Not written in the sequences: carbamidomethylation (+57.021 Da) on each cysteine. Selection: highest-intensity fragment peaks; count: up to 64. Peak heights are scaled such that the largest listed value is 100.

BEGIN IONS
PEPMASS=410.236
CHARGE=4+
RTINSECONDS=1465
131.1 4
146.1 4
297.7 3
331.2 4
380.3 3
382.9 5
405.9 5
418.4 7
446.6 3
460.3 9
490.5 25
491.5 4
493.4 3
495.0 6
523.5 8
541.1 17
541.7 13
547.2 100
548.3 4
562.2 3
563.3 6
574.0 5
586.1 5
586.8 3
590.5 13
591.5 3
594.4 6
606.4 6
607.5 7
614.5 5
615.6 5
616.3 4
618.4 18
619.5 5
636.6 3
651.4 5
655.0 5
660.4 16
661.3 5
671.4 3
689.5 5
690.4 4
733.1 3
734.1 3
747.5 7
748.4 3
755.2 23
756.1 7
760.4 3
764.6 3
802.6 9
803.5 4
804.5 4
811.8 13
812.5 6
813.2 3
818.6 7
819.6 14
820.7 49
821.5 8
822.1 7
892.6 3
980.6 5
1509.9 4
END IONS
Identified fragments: y5 = 563.3; y8 +GSL = 820.7; y9++ +A = 446.6; y15 = 1509.9; y15++ = 755.2; b7 = 747.5; b8 +A = 818.6; b14+++ = 460.3; b6-H2O = 616.3; parent-H2O++++ = 405.9; b7 13C = 748.4
Matches:
1. KHPLTGIAGSLSESIK - fair, 80%
Observed mass: 1636.915 Da

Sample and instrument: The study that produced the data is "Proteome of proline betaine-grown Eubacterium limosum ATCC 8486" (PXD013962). This one is from Eubacterium limosum. Experimental condition: strain: ATCC 8486; material: cells; medium: defined medium with 50 mM proline betaine; treatment: growth substrate proline betaine. Protease: trypsin. Mass spectrometer: Orbitrap Fusion. Fragment m/z values are accurate only to about 0.5.